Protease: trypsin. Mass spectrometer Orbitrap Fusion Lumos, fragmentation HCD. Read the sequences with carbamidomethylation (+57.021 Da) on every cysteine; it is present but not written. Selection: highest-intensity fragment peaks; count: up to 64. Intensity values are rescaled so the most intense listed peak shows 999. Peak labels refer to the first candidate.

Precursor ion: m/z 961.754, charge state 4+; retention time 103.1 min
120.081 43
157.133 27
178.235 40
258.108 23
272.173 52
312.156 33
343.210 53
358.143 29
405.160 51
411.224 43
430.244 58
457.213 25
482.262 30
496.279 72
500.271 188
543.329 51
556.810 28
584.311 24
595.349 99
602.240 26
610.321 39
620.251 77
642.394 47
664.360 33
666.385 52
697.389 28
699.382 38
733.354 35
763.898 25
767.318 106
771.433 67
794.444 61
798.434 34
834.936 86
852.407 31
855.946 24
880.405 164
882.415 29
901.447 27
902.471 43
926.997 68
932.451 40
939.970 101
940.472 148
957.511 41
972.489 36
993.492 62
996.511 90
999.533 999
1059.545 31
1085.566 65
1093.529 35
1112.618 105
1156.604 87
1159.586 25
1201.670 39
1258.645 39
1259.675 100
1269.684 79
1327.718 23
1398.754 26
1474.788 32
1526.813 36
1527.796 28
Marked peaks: {"imm. F": 120.081, "a2": 157.133, "GAE internal": 258.108, "y2": 272.173, "PDV internal": 312.156, "y3": 343.210, "PME internal": 358.143, "PFC internal": 405.160, "PDVV internal": 411.224, "y4": 430.244, "PMEV internal": 457.213, "PDVVA internal": 482.262, "b5": 496.279, "y9(2+)": 500.271, "y5": 543.329, "y10(2+)": 556.810, "b6": 595.349, "PDVVAQ internal": 610.321, "PFCSQ internal": 620.251, "y6": 642.394, "b7": 666.385, "PFCSQF internal": 767.318, "y7": 771.433, "b8": 794.444, "y8": 902.471, "y16(2+)": 939.970, "b9-NH3": 940.472, "b9": 957.511, "y17(2+)": 996.511, "y9": 999.533, "b10": 1085.566, "y10": 1112.618, "b11": 1156.604, "y11": 1259.675, "b12": 1269.684, "y13": 1474.788, "b15": 1526.813}
Peptide matches:
1. ALPDVVAQYQALGAELNVLPFCSQFIPMEVISAPR, 99%
Molecular formula: C175H275N43O50S2 | Theoretical neutral mass: 3842.9739 Da | Precursor neutral mass: 3842.987 Da | Stretches of unproven order: A1-V5, G13-E15, L16-V18, P20-C22, S23-Q24, P34-R35